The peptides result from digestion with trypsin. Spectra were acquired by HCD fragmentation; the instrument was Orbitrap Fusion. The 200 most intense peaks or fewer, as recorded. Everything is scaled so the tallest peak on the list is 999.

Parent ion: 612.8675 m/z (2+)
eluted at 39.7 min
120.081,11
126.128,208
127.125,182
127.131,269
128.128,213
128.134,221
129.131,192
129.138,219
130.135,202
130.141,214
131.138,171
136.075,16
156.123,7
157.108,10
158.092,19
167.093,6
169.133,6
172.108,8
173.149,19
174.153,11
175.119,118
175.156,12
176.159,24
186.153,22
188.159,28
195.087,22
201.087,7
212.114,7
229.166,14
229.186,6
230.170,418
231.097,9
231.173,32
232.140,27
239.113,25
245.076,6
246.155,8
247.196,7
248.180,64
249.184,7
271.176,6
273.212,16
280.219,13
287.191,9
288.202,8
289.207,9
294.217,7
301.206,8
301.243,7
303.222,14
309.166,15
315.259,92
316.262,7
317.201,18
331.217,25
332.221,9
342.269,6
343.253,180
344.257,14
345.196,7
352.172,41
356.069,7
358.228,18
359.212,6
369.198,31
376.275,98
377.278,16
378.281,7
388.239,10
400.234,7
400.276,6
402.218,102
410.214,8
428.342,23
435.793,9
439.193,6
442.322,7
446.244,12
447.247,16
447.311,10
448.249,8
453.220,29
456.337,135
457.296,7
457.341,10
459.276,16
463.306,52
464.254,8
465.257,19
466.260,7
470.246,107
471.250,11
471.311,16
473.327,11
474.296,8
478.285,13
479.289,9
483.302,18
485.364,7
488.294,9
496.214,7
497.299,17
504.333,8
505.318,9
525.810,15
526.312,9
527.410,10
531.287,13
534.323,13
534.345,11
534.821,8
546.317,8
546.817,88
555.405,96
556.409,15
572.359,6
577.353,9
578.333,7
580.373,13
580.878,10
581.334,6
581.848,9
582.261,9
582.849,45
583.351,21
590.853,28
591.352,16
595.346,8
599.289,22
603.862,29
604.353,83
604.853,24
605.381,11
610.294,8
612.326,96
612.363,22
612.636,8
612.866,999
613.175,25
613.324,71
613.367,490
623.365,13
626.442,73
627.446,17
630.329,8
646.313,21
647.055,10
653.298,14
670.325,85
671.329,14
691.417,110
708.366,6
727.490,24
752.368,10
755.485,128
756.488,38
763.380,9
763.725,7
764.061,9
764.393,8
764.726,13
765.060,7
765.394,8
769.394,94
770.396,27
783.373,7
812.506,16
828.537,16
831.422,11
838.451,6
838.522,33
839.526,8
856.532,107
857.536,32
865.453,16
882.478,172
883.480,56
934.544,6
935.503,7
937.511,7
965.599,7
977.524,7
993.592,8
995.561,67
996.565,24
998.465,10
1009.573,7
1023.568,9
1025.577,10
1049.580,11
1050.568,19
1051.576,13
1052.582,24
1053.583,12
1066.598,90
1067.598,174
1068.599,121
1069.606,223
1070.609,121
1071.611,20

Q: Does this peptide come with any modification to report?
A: Yes: a TMT 6/10/11-plex tag on the N-terminus.

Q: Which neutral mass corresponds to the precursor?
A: 1223.720 Da, where the mass equals 2 times (m/z − 1.00728).

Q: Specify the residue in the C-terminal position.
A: R = arginine.

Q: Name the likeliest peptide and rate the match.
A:
1. [TMT6plex]-LLVAETHGR | very high

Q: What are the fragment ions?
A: 612.866 = prec²⁺; 613.367 = prec²⁺ isotope; 230.170 = intact tag; 127.131 = reporter; 128.134 = reporter; 129.138 = reporter; 130.141 = reporter; 128.128 = reporter; 126.128 = reporter; 130.135 = reporter; 129.131 = reporter; 127.125 = reporter; 343.253 = b1; 882.478 = y8; 131.138 = reporter; 456.337 = b2; 755.485 = b5; 175.119 = y1; 470.246 = y4; 856.532 = b6; 555.405 = b3; 769.394 = y7; 315.259 = a1; 670.325 = y6; 604.353 = prec-NH3²⁺; 626.442 = b4; 883.480 = y8 isotope; 352.172 = y3-NH3; 756.488 = b5 isotope; 838.522 = b6-H2O; 231.173 = intact tag isotope; 857.536 = b6 isotope; 369.198 = y3; 603.862 = prec-H2O²⁺; 453.220 = y4-NH3; 770.396 = y7 isotope; 232.140 = y2; 239.113 = int. TH; 604.853 = prec-NH3²⁺ isotope; 727.490 = a5; 428.342 = a2; 599.289 = y5; 195.087 = int. HG; 158.092 = y1-NH3; 627.446 = b4 isotope; 497.299 = b7²⁺; 865.453 = y8-NH3; 828.537 = a6; 556.409 = b3 isotope; 525.810 = b8²⁺; 671.329 = y6 isotope; 344.257 = b1 isotope; 653.298 = y6-NH3; 471.250 = y4 isotope; 457.341 = b2 isotope; 752.368 = y7-NH3; 527.410 = a3; 157.108 = y1-H2O; 488.294 = b7-H2O²⁺; 231.097 = int. ET; 582.261 = y5-NH3; 526.312 = b8²⁺ isotope; 993.592 = b7; 839.526 = b6-H2O isotope; 201.087 = int. AE; 316.262 = a1 isotope; 965.599 = a7; 439.193 = int. AETH; 167.093 = int. HG-CO

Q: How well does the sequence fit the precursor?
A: Since the calculated m/z is 612.8667, the error works out to +1.3 ppm.

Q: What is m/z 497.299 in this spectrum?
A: At m/z 497.299 the ion is b7²⁺, which denotes the first 7 residues (LLVAETH), charge 2+.